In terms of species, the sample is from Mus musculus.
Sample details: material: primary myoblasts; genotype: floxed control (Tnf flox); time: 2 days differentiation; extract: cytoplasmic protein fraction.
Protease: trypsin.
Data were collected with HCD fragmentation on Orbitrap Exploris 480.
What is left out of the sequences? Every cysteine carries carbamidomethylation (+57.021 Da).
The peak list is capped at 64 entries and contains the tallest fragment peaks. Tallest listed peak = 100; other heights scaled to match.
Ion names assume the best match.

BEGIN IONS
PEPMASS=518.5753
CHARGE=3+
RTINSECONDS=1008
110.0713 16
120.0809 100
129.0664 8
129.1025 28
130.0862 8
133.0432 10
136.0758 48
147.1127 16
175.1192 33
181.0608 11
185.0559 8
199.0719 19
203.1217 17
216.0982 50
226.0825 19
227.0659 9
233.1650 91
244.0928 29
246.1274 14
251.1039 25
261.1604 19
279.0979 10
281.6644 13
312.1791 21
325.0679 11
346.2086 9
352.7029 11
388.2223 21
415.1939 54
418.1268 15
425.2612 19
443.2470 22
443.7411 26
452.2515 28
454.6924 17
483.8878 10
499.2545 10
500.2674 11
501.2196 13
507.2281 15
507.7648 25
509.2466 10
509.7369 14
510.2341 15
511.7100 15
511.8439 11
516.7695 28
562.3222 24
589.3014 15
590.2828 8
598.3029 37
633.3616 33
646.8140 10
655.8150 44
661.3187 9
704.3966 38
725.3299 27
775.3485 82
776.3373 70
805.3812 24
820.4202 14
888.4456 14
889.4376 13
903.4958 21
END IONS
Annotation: H immonium at 110.0713 | Y immonium at 136.0758 | y1 at 175.1192 | a2 at 216.0982 | b2-H2O at 226.0825 | b2-NH3 at 227.0659 | b2 at 244.0928 | int. DY-CO at 251.1039 | int. DY at 279.0979 | y4^2 at 281.6644 | y2 at 312.1791 | y6^2 at 352.7029 | y7^2 at 388.2223 | y3 at 425.2612 | y8-NH3^2 at 443.7411 | y8^2 at 452.2515 | y9-H2O^2 at 507.7648 | y9^2 at 516.7695 | y4 at 562.3222 | y10-H2O^2 at 589.3014 | y10^2 at 598.3029 | y5 at 633.3616 | y11-H2O^2 at 646.8140 | y11^2 at 655.8150 | y6 at 704.3966 | y8 at 903.4958
Candidate sequences:
* NEDYEQAAAHIHR: very strong
PTMs: none
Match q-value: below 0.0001
Protein match: Conserved oligomeric Golgi complex subunit 4 (Cog4, Q8R1U1)
Location: 148-160
Species: Mus musculus
Residues the ladder does not order: N1-E2